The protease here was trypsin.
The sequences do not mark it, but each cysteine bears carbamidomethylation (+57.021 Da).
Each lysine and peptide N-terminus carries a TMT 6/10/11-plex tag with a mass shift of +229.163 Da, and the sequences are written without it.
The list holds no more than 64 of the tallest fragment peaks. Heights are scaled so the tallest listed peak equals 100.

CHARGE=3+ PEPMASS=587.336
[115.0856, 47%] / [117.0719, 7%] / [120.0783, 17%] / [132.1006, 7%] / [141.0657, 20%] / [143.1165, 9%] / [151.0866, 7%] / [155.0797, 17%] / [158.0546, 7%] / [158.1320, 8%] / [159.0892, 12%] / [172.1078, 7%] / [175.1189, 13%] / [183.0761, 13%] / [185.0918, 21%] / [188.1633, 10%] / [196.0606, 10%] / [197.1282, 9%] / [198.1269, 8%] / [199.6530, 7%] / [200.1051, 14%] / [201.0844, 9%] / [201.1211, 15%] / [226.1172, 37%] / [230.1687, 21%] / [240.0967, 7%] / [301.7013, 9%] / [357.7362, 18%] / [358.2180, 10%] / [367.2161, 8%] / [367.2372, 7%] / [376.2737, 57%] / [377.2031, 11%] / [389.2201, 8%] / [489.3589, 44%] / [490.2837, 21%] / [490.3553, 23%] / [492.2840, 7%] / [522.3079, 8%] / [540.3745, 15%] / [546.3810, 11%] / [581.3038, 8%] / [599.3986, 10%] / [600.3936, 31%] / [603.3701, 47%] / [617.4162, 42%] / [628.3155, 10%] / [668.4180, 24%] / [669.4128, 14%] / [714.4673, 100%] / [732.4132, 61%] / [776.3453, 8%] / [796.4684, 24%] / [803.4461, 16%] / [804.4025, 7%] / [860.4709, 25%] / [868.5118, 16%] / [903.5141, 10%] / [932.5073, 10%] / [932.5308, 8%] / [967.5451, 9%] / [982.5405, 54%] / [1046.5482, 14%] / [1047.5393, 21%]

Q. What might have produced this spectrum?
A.
1. M(+15.99)LLEAGADPQLK 0.99

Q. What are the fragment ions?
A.
internal-EA-H2O: 183.0761
internal-EA: 201.0844
internal-PQ: 226.1172
intact tag: 230.1687
y4++: 357.7362
y1: 376.2737
b1: 377.2031
y2: 489.3589
b2: 490.2837
y3-NH3: 600.3936
b3: 603.3701
y3: 617.4162
b4-CH4SO: 668.4180
y4: 714.4673
b4: 732.4132
b6-CH4SO: 796.4684
b5: 803.4461
b6: 860.4709
b8-CH4SO: 982.5405

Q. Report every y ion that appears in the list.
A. y1, y2, y3 and y4.

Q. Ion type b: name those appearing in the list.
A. b1, b2, b3, b4, b5 and b6.

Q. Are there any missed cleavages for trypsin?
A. Count: 0.

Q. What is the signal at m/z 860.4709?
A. The m/z 860.4709 peak is b6, meaning the first 6 residues (MLLEAG), charge 1+.